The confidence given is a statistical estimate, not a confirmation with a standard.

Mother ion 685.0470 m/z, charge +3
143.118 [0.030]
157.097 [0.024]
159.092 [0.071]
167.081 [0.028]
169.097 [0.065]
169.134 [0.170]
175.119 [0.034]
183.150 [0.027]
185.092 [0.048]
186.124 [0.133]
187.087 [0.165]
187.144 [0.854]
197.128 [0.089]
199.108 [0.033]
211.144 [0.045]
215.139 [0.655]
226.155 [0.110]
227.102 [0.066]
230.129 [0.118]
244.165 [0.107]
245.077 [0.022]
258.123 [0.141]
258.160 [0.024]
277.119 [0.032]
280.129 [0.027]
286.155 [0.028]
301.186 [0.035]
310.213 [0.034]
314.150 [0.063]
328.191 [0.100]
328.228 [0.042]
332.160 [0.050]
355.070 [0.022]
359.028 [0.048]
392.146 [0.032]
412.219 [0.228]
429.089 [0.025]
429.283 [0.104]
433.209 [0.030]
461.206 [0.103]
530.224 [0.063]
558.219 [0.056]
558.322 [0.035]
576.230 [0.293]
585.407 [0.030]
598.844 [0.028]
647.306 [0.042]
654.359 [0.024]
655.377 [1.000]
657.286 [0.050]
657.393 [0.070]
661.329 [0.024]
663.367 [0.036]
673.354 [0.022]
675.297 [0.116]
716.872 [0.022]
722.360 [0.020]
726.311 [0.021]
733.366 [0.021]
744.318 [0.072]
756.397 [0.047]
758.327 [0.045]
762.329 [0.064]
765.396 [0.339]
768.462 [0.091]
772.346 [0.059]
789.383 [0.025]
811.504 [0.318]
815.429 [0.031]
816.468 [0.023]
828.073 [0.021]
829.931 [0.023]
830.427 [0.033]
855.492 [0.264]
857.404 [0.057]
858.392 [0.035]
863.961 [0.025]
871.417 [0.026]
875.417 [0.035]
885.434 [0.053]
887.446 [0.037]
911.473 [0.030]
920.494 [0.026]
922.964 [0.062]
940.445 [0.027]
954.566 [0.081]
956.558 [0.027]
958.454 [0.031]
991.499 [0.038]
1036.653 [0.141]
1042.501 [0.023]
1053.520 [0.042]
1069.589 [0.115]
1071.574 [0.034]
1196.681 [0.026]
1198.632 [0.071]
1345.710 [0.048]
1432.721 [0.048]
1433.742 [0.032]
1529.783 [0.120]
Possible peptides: {"TLLPVPSFEDVSIPEK[+57.0215]PK": "70%", "something unlisted": "30%"}
Assignments:
m/z 157.097: internal-PS-CO
m/z 167.081: internal-PS-H2O
m/z 183.150: internal-LP-CO
m/z 185.092: internal-PS
m/z 187.144: a2
m/z 197.128: b2-H2O
m/z 199.108: internal-PE-CO
m/z 211.144: internal-LP
m/z 215.139: b2
m/z 226.155: y2-H2O
m/z 227.102: internal-PE
m/z 244.165: y2
m/z 245.077: internal-ED
m/z 277.119: internal-FE
m/z 310.213: b3-H2O
m/z 314.150: internal-PSF-H2O
m/z 328.191: y5++
m/z 328.228: b3
m/z 332.160: internal-PSF
m/z 392.146: internal-FED
m/z 412.219: internal-PEK[+57.0215]
m/z 429.283: y3
m/z 461.206: internal-PSFE
m/z 558.322: y4
m/z 576.230: internal-PSFED
m/z 655.377: y5
m/z 673.354: y11++
m/z 675.297: internal-PSFEDV
m/z 716.872: y12++
m/z 756.397: y13-H2O++
m/z 765.396: y13++
m/z 768.462: y6
m/z 855.492: b8
m/z 954.566: y8
m/z 1069.589: y9
m/z 1198.632: b11
m/z 1345.710: y11
m/z 1432.721: y12
m/z 1529.783: y13

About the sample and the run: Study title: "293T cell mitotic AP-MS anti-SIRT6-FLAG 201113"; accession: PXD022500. Taxon: Homo sapiens. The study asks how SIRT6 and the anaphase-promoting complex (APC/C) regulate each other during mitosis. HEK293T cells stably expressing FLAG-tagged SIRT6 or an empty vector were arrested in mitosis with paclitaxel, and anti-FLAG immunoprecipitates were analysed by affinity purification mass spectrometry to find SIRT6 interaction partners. Recorded for this sample: strain: HEK293T; material: cells; treatment: paclitaxel (mitotic arrest); time: mitosis; medium: DMEM with 10% fetal bovine serum; extract: anti-FLAG immunoprecipitation, in-gel digest. Protease: trypsin. The fragmentation method was HCD, and the measurements were made on Q Exactive HF.